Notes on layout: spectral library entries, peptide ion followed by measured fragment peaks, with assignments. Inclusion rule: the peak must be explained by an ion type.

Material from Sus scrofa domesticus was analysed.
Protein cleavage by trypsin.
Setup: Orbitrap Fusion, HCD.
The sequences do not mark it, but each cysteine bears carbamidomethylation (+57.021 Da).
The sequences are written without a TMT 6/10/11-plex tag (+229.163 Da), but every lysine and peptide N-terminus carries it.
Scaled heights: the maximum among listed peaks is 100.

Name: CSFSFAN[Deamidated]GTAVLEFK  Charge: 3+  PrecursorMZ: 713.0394
102.055	8	imm(E)
120.081	48	imm(F)
230.170	80	tag ion
256.093	22	int(N[Deamidated]GT-H2O)
274.103	8	int(N[Deamidated]GT)
376.275	100	y1
477.234	8	b2
523.344	59	y2
624.301	14	b3
634.375	14	y3-H2O
652.386	52	y3
693.323	22	b4-H2O
711.332	44	b4
765.469	44	y4
830.404	13	a5
840.393	10	b5-H2O
858.401	36	b5
864.537	15	y5
929.438	44	b6
1044.464	11	b7
1101.483	8	b8
Estimated confidence: confident

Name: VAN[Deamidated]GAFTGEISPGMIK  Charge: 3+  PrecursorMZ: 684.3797
102.055	7	imm(E)
120.081	33	imm(F)
155.081	15	int(PG)
159.076	6	int(TG)
187.071	9	int(AN[Deamidated])
230.170	80	tag ion
244.092	17	int(AN[Deamidated]G)
286.121	7	int(PGM)
288.118	6	int(TGE)
329.238	10	b1
376.275	100	y1
387.740	13	y5++
400.275	8	b2
489.359	47	y2
515.302	36	b3
572.323	13	b4
615.367	12	a5
620.399	14	y3
643.360	55	b5
677.420	34	y4
762.433	7	a6
774.473	53	y5
790.428	32	b6
861.507	22	y6
891.477	11	b7
948.498	14	b8
1049.545	8	a9
1077.539	34	b9
Estimated confidence: confident